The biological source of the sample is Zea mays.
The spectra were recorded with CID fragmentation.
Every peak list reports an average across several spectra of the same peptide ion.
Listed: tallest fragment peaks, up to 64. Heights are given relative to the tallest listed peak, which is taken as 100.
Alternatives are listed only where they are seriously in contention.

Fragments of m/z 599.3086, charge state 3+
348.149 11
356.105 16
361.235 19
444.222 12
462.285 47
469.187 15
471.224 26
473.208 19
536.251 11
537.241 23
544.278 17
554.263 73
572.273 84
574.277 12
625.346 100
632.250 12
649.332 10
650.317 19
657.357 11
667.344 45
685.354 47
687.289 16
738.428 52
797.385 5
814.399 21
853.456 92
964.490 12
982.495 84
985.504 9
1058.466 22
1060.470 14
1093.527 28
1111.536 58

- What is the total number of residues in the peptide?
  It contains 15 residues.

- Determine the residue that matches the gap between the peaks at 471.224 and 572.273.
  The gap is 101.049, which matches threonine (T), residue mass 101.048.

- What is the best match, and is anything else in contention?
  QGVWTIEEDLYTTLK
P(correct): 99%

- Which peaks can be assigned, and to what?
  361.24: y3 | 444.22: internal GVWT | 462.29: y4 | 471.22: b4 | 544.28: a5 | 554.26: b5-H2O | 572.27: b5 | 625.35: y5 | 657.36: a6 | 667.34: b6-H2O | 685.35: b6 | 738.43: y6 | 814.40: b7 | 853.46: y7 | 964.49: y8-H2O | 982.50: y8 | 1058.47: b9 | 1093.53: y9-H2O | 1111.54: y9

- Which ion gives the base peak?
  Ion y5 is the peak at m/z 625.346: the last 5 residues (YTTLK), charge 1+.

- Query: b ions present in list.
  b4, b5, b6, b7 and b9.